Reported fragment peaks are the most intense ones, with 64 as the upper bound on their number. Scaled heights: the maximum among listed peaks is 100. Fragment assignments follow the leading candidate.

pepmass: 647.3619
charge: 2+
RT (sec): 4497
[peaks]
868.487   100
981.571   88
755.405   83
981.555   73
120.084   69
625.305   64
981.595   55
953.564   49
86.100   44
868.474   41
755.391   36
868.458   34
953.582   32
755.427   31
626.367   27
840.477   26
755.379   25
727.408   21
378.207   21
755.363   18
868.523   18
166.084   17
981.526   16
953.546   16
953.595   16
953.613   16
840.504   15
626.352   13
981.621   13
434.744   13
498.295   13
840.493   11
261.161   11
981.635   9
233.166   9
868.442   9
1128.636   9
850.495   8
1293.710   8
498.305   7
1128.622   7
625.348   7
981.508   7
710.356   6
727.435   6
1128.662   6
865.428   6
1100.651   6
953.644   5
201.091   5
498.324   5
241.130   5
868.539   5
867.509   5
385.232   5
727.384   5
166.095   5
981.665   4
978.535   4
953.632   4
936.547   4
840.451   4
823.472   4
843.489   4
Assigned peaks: 868.487 b(7); 981.571 b(8); 755.405 b(6); 953.582 a(8); 626.367 b(5); 727.408 a(6); 378.207 b(6)^2+; 166.084 y(1); 434.744 b(7)^2+; 840.493 a(7); 1128.636 b(9); 850.495 b(7)-H2O; 1293.710 parent; 498.305 b(4); 1100.651 a(9)
Best candidate: REVLQELIFF
Match confidence: 0.99
Modifications: none
Theoretical neutral mass: 1292.7129 Da
Error: -2.8 ppm
Share of listed intensity explained: 34%
Bond coverage: 6 of 9
Protein: Cullin-7 (CUL7, Q14999)
Protein positions: 722-731
Observed mass: 1292.709 Da
Order taken from the database: R1-L4

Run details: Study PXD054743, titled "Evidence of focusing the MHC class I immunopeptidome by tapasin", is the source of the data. Sample species: Homo sapiens. Conditions of this sample: strain: LCL 721.220; material: B-lymphoblast cell line; genotype: HLA-B*44:05 W147A mutant with tapasin; extract: MHC class I immunoaffinity purified peptides, acid eluted; fraction: 4. Enzyme field: none; sample not digested. Measured on TripleTOF 5600.